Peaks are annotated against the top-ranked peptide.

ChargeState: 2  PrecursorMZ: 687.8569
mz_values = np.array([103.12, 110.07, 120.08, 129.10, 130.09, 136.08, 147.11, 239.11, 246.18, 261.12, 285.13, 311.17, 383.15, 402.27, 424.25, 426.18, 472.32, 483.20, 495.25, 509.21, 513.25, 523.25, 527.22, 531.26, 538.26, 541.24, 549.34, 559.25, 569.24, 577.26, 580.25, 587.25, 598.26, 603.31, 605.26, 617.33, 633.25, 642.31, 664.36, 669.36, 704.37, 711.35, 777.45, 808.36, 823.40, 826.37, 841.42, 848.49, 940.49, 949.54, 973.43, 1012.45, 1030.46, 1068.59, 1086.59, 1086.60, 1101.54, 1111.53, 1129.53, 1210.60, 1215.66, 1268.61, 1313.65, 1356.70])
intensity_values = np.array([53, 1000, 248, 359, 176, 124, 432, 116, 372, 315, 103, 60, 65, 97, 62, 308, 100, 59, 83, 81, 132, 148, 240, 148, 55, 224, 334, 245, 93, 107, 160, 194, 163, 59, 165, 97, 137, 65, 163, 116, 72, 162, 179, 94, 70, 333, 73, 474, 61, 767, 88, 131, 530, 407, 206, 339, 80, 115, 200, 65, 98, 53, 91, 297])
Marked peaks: 147.11 y1 +K | 246.18 y2 +V | 402.27 y4 +GV | 549.34 y5 +F | 664.36 y6 +D | 777.45 y7 +I | 848.49 y8 +A | 949.54 y9 +T | 1086.59 y10 +H | 617.33 y11++ +F | 426.18 b3 +(+26.02)-DFH | 527.22 b4 +T | 598.26 b5 +A | 711.35 b6 +I | 826.37 b7 +D | 973.43 b8 +F | 1030.46 b9 +G | 1129.53 b10 +V | 129.10 y1-H2O | 130.09 y1-NH3 | 1068.59 y10-H2O | 1215.66 y11-H2O | 509.21 b4-H2O | 580.25 b5-H2O | 808.36 b7-H2O | 1012.45 b9-H2O | 1111.53 b10-H2O | 1210.60 b11-H2O | 261.12 a2 | 1101.54 a10 | 239.11 int(HT) | 285.13 int(FH) | 110.07 imm(H) | 120.08 imm(F)
Top candidate: (+26.02)-DFHTAIDFGVVK
Match probability: 0.90
Modified residues: an acetaldehyde adduct on the N-terminus | Precursor error: +0.9 ppm | Intensity explained: 71% | Observed mass: 1373.699 Da | Order taken from the database: none

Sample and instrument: The proteins underwent trypsin digestion.